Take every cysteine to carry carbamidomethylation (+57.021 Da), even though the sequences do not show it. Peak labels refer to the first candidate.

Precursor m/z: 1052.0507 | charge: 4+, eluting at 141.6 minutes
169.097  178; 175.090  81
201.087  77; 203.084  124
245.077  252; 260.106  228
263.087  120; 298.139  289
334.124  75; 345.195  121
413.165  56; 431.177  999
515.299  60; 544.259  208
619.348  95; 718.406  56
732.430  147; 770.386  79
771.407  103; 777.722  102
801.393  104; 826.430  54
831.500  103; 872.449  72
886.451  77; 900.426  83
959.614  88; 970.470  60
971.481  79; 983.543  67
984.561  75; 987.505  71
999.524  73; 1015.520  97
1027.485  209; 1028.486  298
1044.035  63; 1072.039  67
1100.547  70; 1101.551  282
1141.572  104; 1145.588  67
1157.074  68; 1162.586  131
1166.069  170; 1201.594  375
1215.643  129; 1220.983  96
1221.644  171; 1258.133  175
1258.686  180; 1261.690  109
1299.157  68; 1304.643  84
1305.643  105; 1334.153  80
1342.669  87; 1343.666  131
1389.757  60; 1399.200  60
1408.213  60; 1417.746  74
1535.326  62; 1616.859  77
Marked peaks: 263.087: y2 | 334.124: y3 | 431.177: y4 | 544.259: y5 | 886.451: y8 | 999.524: y9 | 1261.690: y11 | 1389.757: y12 | 203.084: b2 | 260.106: b3 | 900.426: b9 | 1162.586: b11 | 826.430: b15++ | 872.449: b24+++ | 1408.213: b26++ | 1220.983: b33+++ | 1258.686: b34+++ | 245.077: y2-H2O | 413.165: y4-H2O | 1145.588: y10-NH3 | 1157.074: b21-NH3++ | 1299.157: b24-H2O++ | 1342.669: b25-H2O++ | 1399.200: b26-H2O++ | 175.090: a2 | 169.097: int(PA) | 201.087: int(EA) | 298.139: int(PAE)
Leading candidate: MAGLGLYGHYVRPHVGTYLDEAITSIKVYLDKVLPAED selected as M+1, probability 0.20; MAGLGLYGHYVR[Deamidated]PHVGTYLDEAITSIKVYLDKVLPAED, probability 0.15
A deamidated peptide is hard to tell from a heavier isotope of the unmodified one.

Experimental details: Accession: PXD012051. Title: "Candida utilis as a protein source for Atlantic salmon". Species sampled: Salmo salar. Conditions of this sample: material: blood plasma. Proteolysis was carried out with trypsin. Instrument for these spectra: Q Exactive.